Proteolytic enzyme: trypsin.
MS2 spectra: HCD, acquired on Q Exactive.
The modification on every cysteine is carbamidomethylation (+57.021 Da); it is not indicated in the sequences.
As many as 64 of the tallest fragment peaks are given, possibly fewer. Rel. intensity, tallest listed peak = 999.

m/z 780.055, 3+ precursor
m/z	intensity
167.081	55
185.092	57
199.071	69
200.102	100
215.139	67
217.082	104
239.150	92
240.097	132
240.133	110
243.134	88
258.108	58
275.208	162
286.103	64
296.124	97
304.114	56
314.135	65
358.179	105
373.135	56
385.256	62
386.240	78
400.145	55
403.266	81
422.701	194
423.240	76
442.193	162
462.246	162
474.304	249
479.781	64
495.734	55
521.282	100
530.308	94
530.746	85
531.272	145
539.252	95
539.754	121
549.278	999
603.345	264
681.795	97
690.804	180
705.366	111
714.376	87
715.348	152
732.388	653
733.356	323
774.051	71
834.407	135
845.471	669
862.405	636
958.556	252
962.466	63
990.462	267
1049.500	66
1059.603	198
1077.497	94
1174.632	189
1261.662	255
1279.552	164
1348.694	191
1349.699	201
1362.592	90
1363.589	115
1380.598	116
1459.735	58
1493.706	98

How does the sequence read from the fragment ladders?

Precursor at m/z 780.055 and 3+, hence neutral mass 2337.143 Da.

y ions read from the C-terminal end; the starting point is water plus a proton (19.018):
y2 275.208: +256.190 = perhaps K + K
y3 403.266: +128.058 = Q
y4 474.304: +71.038 = A
y5 603.345: +129.041 = E
y6 732.388: +129.043 = E
y7 845.471: +113.083 = L/I
y8 958.556: +113.085 = L/I
y9 1059.603: +101.047 = T
y10 1174.632: +115.029 = D
y11 1261.662: +87.030 = S
y12 1348.694: +87.032 = S
From: last y ion; to: whole peptide (MH+); difference: 989.46 = a gap, not read here

b-ion ladder, read starting at the N-terminus, from a single proton (1.007):
b 462.246: +461.239 = a gap, not read here
b 549.278: +87.032 = S
b 733.356: +184.078 = maybe P + S; order not shown
b 862.405: +129.049 = E
b 990.462: +128.057 = Q
b 1077.497: +87.035 = S
b 1279.552: +202.055 = maybe D + S; order not shown
b 1380.598: +101.046 = T

Combined: {461.239}S{184.078}EQSSDTLLEEAQ{256.190}. These steps give only the mass of each gap. Read L as L or I.

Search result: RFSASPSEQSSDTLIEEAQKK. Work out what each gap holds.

- RFSA: calculated 461.239, observed 461.239
- PS: calculated 184.085, observed 184.078
- KK: calculated 256.190, observed 256.190
Total: 2337.145 Da calculated, 2337.143 Da from the precursor.

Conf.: 99%
Matched peaks: 167.081 (internal SP-H2O); 185.092 (internal SP); 199.071 (internal SE-H2O); 200.102 (internal AQ); 215.139 (internal TL); 217.082 (internal SE); 240.097 (internal EQ-H2O); 243.134 (internal IE); 258.108 (internal EQ); 275.208 (y2); 286.103 (internal SDT-H2O); 296.124 (internal PSE-H2O); 304.114 (internal SDT); 314.135 (internal PSE); 358.179 (b7-H2O++); 385.256 (y3-H2O); 386.240 (y3-NH3); 403.266 (y3); 422.701 (b8-H2O++); 423.240 (y7++); 442.193 (internal PSEQ); 462.246 (b4); 474.304 (y4); 479.781 (y8++); 495.734 (b9++); 521.282 (a5); 530.308 (y9++); 531.272 (b5-H2O); 539.252 (b10++); 539.754 (b10++ M+1); 549.278 (b5); 603.345 (y5); 681.795 (b13-H2O++); 690.804 (b13++); 705.366 (a7); 714.376 (y6-H2O); 715.348 (b7-H2O); 732.388 (y6); 733.356 (b7); 774.051 (prec-H2O+++); 834.407 (a8); 845.471 (y7); 862.405 (b8); 958.556 (y8); 962.466 (a9); 990.462 (b9); 1049.500 (a10); 1059.603 (y9); 1077.497 (b10); 1174.632 (y10); 1261.662 (y11); 1279.552 (b12); 1348.694 (y12); 1349.699 (y12 M+1); 1362.592 (b13-H2O); 1363.589 (b13-H2O M+1); 1380.598 (b13); 1459.735 (y13-NH3)